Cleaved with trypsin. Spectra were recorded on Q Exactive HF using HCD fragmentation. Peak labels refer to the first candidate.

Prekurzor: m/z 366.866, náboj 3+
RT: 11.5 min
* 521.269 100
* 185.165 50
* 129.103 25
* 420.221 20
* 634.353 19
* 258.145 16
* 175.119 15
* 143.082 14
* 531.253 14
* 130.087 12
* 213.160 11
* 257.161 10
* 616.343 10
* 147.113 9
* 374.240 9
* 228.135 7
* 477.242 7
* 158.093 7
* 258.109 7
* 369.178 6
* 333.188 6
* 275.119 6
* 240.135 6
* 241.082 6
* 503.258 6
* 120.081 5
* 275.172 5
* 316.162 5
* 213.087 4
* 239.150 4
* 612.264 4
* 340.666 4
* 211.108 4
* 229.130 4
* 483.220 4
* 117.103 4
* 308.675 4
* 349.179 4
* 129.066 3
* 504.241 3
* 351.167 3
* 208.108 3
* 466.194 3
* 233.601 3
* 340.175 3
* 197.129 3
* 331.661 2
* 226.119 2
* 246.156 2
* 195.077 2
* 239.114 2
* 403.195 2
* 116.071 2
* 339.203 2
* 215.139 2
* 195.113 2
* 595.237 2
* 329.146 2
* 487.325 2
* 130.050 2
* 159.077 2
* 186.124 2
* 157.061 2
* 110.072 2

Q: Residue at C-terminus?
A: K (lysine).

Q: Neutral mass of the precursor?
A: 1097.576 Da, where the mass equals 3 times (m/z − 1.00728).

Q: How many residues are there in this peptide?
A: The peptide has 9 residues.

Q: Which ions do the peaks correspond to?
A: 147.113 (y1); 275.172 (y2); 374.240 (y3); 487.325 (y4); 226.119 (b2); 483.220 (b4); 612.264 (b5); 129.103 (y1-H2O); 130.087 (y1-NH3); 257.161 (y2-H2O); 258.145 (y2-NH3); 208.108 (b2-H2O); 466.194 (b4-NH3); 595.237 (b5-NH3)

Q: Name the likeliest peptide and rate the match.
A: QPQEEIVQK
How sure: almost certain, 99%

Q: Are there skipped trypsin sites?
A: Count: 0.

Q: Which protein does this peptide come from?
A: Extracellular matrix protein 1 (Ecm1, Q61508), residues 139 to 147 (other genes whose proteins hold it: 2).